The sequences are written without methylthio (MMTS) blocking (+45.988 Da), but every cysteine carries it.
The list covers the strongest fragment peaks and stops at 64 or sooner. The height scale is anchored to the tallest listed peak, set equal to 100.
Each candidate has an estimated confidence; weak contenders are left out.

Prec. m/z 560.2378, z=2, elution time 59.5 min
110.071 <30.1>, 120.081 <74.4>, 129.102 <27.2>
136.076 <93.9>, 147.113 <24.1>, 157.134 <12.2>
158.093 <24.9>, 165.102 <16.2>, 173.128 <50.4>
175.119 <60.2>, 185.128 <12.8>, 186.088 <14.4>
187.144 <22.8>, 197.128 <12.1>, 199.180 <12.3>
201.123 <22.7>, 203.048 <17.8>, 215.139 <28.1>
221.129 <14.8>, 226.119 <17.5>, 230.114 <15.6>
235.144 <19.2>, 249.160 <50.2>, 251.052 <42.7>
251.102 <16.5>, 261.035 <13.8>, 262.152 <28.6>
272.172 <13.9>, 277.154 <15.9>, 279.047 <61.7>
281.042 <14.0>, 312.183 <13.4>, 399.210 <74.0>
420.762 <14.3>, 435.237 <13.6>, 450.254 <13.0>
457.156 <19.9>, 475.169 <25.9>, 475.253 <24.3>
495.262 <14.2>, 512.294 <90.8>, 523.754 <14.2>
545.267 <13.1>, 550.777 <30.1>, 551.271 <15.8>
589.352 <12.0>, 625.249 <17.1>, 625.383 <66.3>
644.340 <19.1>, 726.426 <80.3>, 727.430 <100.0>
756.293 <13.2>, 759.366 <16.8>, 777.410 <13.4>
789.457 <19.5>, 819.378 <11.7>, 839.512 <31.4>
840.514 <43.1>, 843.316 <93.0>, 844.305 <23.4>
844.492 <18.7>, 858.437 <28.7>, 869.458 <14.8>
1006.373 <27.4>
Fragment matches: 175.119 -> y1 | 262.152 -> y2 | 625.249 -> y5 | 756.293 -> y6 | 843.316 -> y7 | 1006.373 -> y8 | 277.154 -> b2 | 158.093 -> y1-17 | 230.114 -> y4-17(2+) | 249.160 -> a2 | 136.076 -> Y immonium
Peptide call: IYSMCVDSR
Match confidence: confident, 99%
Mods: only the fixed ones
Explained intensity: 23%
Bond coverage: 6 of 8
Protein match: VPS35 endosomal protein-sorting factor-like (Vps35l, Q5XI83)
Location: 249-257
Protein's organism: Rattus norvegicus
Precursor neutral mass: 1118.461 Da
Residues whose order the peaks leave open: C5-D7

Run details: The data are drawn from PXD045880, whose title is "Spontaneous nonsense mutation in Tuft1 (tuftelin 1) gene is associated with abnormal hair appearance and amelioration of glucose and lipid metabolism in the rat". The sample is from Rattus norvegicus. Sample details: strain: BXH6 recombinant inbred; material: liver; genotype: Tuft1 nonsense mutant. The protease here was trypsin. The instrument was Orbitrap Exploris 480, and the fragmentation method was HCD.